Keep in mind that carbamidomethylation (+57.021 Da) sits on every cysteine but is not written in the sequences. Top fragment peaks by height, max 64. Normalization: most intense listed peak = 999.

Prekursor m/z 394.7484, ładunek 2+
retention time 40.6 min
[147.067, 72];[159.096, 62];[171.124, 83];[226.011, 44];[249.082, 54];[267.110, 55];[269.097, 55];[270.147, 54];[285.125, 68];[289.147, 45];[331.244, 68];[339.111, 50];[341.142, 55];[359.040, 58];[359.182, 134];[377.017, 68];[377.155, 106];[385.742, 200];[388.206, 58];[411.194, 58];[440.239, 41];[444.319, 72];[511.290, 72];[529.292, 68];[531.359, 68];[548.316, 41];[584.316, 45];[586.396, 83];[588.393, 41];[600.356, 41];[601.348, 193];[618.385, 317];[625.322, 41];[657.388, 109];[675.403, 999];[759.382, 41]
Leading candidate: LGSSLALK
Confidence in the match: 0.98
Modifications: none; Calculated mass: 787.4804 Da; Protein: At1g18720/F6A14_17 (At1g18720, Q9M9U3); Location: 114-121; Taxon: Arabidopsis thaliana; Neutral mass: 787.482 Da; Stretches of unproven order: L5-A6, L7-K8
Identified fragments: 385.742 = precursor-18(2+); 444.319 = y4; 511.290 = b6-18; 529.292 = b6; 531.359 = y5; 601.348 = y6-17; 618.385 = y6; 657.388 = y7-18; 675.403 = y7

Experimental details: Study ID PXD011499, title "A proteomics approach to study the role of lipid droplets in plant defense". The sample was taken from Arabidopsis thaliana. The sample: material: leaf lipid droplets. Proteins were subjected to digestion with trypsin. Instrument = TripleTOF 5600.